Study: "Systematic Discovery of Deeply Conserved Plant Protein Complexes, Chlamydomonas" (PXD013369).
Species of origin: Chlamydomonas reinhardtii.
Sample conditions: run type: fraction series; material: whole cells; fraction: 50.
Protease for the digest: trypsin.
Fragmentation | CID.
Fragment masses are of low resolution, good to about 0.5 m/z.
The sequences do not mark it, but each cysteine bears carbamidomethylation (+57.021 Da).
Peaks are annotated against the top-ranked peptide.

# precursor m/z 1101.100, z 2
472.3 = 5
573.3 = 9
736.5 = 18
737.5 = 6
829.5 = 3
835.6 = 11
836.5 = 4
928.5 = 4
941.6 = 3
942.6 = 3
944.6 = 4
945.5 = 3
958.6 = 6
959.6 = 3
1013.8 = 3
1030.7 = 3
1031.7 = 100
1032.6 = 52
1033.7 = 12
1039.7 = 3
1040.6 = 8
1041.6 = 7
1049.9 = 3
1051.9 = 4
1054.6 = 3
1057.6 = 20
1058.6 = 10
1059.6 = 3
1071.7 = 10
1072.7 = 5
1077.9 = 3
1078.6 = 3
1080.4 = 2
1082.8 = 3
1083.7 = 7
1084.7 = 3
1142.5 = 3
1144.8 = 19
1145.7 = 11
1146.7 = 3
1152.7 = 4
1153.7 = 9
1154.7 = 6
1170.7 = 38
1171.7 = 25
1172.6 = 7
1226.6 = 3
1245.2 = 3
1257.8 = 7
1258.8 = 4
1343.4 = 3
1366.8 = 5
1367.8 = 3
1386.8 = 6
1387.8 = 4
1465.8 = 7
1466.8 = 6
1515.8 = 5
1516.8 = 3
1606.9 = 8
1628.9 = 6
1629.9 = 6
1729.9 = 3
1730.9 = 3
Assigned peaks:
* 472.3 = y(4)
* 573.3 = y(5)
* 736.5 = y(6)
* 835.6 = y(7)
* 1031.7 = y(9)
* 1144.8 = y(10)
* 1257.8 = y(11)
* 1386.8 = y(12)
* 1515.8 = y(13)
* 944.6 = b(8)
* 1057.6 = b(9)
* 1170.7 = b(10)
* 1366.8 = b(12)
* 1465.8 = b(13)
* 1628.9 = b(14)
* 1729.9 = b(15)
* 1039.7 = b(9)-18
* 1040.6 = b(9)-17
* 1152.7 = b(10)-18
* 1153.7 = b(10)-17
* 737.5 = y(6) M+1
* 836.5 = y(7) M+1
* 1032.6 = y(9) M+1
* 1041.6 = b(9)-17 M+1
* 1058.6 = b(9) M+1
* 1145.7 = y(10) M+1
* 1154.7 = b(10)-17 M+1
* 1171.7 = b(10) M+1
* 1258.8 = y(11) M+1
* 1367.8 = b(12) M+1
* 1387.8 = y(12) M+1
* 1466.8 = b(13) M+1
* 1516.8 = y(13) M+1
* 1730.9 = b(15) M+1
Proposed sequence: VLVENMEELLPVVYTPTVR (prob. 0.99)
Mods: none | Calculated mass: 2200.1813 Da | Share of listed intensity explained: 77% | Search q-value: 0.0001 | Protein: Uncharacterized protein (CHLRE_06g251400v5, A8HYN3) | Protein positions: 145-163